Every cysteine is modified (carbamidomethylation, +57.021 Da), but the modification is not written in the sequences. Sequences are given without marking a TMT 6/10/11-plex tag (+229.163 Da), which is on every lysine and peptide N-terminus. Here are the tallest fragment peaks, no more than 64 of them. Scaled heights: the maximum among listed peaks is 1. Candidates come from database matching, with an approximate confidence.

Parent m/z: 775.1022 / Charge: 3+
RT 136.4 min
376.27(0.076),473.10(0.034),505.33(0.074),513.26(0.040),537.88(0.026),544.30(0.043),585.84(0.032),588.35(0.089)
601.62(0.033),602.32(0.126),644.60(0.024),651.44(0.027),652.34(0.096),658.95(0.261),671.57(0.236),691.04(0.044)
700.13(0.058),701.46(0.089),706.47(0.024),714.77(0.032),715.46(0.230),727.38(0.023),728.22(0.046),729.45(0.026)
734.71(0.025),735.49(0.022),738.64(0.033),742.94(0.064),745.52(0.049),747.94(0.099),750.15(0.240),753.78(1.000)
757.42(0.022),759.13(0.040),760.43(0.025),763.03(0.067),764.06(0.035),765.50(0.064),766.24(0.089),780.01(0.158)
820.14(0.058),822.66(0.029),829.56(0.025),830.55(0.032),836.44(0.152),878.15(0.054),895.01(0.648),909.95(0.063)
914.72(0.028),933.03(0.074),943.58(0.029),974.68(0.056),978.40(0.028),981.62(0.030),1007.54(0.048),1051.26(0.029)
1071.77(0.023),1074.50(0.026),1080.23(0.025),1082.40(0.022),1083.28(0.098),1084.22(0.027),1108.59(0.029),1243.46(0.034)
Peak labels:
b7 2+ 658.95
b2 or b8 2+ 715.46
b9 2+ 780.01
b10 2+ 836.44
b6 2+ 602.32
y3 652.34
y1 376.27
y2 505.33
y4 765.50
b11 2+ 909.95
y6 1007.54
Leading candidate: QKTEEELLEIM(ox)EK (50%) / QKTEEEILEIM(ox)EK (50%)

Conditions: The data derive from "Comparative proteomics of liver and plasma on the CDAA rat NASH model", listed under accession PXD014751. This one is from Rattus norvegicus. Sample conditions: strain: Han Wistar (RjHan:WI); time: 12 weeks on diet; diet: CDAA and CSAA animals mixed in one TMT plex. The proteins underwent trypsin digestion. Acquisition details: instrument Orbitrap Fusion Lumos, fragmentation CID. The fragment scans are low resolution (about ±0.5 m/z).